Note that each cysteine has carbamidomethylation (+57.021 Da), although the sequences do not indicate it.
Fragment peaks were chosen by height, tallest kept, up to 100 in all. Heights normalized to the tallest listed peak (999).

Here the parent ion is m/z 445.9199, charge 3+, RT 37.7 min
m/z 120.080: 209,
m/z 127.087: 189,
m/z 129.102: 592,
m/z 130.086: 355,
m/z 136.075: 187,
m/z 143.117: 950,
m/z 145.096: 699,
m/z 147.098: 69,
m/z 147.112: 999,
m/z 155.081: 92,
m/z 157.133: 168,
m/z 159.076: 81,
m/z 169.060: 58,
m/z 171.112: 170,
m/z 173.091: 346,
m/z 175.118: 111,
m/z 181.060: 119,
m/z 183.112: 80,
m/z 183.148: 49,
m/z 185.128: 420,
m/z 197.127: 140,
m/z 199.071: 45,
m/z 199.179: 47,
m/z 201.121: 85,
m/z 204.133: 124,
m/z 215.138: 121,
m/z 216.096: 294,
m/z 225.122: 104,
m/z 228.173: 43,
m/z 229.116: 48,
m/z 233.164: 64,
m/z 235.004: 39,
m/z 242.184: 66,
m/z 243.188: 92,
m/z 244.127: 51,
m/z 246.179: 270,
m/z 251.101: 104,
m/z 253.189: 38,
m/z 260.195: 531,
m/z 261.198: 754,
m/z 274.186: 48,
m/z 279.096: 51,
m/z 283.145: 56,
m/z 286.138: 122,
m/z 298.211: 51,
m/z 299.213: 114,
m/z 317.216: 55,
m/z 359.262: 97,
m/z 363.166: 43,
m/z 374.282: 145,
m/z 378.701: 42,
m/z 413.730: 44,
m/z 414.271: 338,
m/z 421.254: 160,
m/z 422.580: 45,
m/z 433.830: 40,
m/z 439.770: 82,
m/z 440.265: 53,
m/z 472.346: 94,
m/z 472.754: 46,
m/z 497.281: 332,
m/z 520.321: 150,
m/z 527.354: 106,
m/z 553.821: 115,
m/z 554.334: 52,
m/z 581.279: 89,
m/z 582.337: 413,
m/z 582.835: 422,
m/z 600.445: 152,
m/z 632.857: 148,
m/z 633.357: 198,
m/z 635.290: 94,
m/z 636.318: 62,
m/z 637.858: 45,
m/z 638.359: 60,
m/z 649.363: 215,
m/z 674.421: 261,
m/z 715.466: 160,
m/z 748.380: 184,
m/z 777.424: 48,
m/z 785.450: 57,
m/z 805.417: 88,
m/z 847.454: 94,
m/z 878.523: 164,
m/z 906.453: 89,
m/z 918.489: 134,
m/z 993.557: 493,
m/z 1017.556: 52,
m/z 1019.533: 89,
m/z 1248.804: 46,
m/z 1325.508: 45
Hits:
  ATGIDYDKLIVK, probability 0.99
Modifications: none
Chemical formula: C61H102N14O19
Protein match: Tryptophan--tRNA ligase, cytoplasmic (wars-1, G5EDY2)
Taxon: Caenorhabditis elegans
Ion assignments: 147.112 y(1), 246.179 y(2), 359.262 y(3), 472.346 y(4), 600.445 y(5), 715.466 y(6), 878.523 y(7), 439.770 y(7)(2+), 993.557 y(8), 497.281 y(8)(2+), 553.821 y(9)(2+), 582.337 y(10)(2+), 632.857 y(11)(2+), 173.091 b(2), 129.102 y(1)-18, 130.086 y(1)-17, 155.081 b(2)-18, 145.096 a(2), 286.138 internal GID, 136.075 imm Y, 582.835 y(10)(2+) iso1, 633.357 y(11)(2+) iso1

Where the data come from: The sample material stems from Caenorhabditis elegans. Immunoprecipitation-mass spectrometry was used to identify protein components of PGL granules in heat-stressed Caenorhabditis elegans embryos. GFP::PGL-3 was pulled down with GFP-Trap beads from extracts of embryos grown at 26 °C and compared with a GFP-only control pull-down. Conditions of this sample: material: embryos; treatment: heat stress (26 °C); extract: GFP-Trap immunoprecipitation. enzyme=trypsin. Instrument and fragmentation method: Orbitrap Exploris 480, HCD.